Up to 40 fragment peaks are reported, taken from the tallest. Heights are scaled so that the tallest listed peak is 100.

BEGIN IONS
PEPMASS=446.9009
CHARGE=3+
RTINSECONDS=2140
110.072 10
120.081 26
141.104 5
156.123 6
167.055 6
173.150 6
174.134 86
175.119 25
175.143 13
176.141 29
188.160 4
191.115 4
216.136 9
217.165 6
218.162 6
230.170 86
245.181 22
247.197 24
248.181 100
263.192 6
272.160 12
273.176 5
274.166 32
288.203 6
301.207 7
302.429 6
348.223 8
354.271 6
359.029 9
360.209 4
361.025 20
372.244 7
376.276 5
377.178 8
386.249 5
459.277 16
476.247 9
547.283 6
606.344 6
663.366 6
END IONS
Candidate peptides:
#1 (tmt)-AASFGEAVSDR [0.99]
PTMs: a TMT 6/10/11-plex tag on the N-terminus | Molecular formula: C54[13C]4H92N15[15N]O20 | Mass error: +2.3 ppm | Explained intensity: 30% | Bond coverage: 9 of 10 | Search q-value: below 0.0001 | Measured neutral mass: 1337.681 Da | Residues whose order the peaks leave open: S9-D10
Assignments:
120.081 Imm-F
175.119 y1
230.170 whole tag
301.207 b1
372.244 b2
377.178 y3
459.277 b3
476.247 y4
547.283 y5
606.344 b4
663.366 b5

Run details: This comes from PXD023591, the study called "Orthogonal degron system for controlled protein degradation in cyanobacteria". Biological source: Synechococcus elongatus PCC 7942 = FACHB-805. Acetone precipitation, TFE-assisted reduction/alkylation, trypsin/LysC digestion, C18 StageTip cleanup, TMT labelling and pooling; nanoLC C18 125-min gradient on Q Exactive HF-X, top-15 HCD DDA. Experimental condition: strain: PCC 7942; method: TMT labelling, nanoLC-MS/MS Q Exactive HF-X, HCD DDA; mixed conditions: uninduced, 2 h induced, 4 h induced degron system (3 replicates each). For digestion, trypsin was used.